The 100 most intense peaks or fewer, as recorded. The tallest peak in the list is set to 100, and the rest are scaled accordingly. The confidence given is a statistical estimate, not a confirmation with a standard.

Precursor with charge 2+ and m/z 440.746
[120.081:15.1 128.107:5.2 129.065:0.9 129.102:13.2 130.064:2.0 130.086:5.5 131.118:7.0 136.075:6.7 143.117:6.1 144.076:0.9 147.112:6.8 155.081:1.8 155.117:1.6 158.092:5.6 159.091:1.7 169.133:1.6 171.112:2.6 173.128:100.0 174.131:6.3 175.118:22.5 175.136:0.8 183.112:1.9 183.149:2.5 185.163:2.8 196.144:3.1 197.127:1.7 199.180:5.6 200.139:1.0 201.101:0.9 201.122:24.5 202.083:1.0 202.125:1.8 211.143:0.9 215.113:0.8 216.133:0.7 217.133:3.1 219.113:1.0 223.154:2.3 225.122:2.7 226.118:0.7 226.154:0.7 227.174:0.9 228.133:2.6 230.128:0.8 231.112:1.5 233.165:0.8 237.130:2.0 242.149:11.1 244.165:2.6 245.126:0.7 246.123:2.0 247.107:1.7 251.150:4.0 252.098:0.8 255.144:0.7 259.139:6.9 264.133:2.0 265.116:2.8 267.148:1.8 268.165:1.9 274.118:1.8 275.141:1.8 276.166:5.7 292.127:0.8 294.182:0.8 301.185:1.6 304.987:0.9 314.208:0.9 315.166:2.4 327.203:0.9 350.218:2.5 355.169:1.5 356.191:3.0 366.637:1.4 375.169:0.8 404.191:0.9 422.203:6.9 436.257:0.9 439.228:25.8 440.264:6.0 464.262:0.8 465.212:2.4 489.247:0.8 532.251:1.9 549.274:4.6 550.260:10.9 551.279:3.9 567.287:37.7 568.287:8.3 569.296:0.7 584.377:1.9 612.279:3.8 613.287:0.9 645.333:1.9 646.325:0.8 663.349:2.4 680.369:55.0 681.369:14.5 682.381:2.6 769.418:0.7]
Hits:
- SLLQYTR	0.90
Modifications: none | Molecular formula: C39H65N11O12 | Calculated monoisotopic mass: 879.4814 Da | Share of listed intensity explained: 64% | Bond coverage: 4 of 6 | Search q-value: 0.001 | Protein match: Choline kinase alpha (Chka, O54804) | Position in protein: 287-293 | Measured neutral mass: 879.477 Da | Residues the ladder does not order: S1-L2, Q4-Y5
Annotated peaks: y1 = 175.118, y2 = 276.166, y4 = 567.287, y5 = 680.369, b2 = 201.122, b3 = 314.208, y1-NH3 = 158.092, y2-NH3 = 259.139, y3-NH3 = 422.203, y4-H2O = 549.274, y4-NH3 = 550.260, y4-H2O^2 = 275.141, y5-NH3 = 663.349, b2-H2O = 183.112, a2 = 173.128, internal-LL-CO = 199.180, internal-LL = 227.174, internal-LQ = 242.149, internal-YT-H2O = 247.107, internal-QY-CO = 264.133, internal-YT = 265.116, internal-QY = 292.127, imm(Y) = 136.075, a2 M+1 = 174.131, a2 M+2 = 175.136, b2 M+1 = 202.125, y4 M+1 = 568.287, y4 M+2 = 569.296, y5 M+1 = 681.369

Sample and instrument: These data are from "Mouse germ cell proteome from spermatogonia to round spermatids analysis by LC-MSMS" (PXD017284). Source species: Mus musculus. Sample details: material: male germ cells; fraction: fraction 5. Cleavage enzyme: trypsin. Spectra were recorded on Q Exactive HF using HCD fragmentation.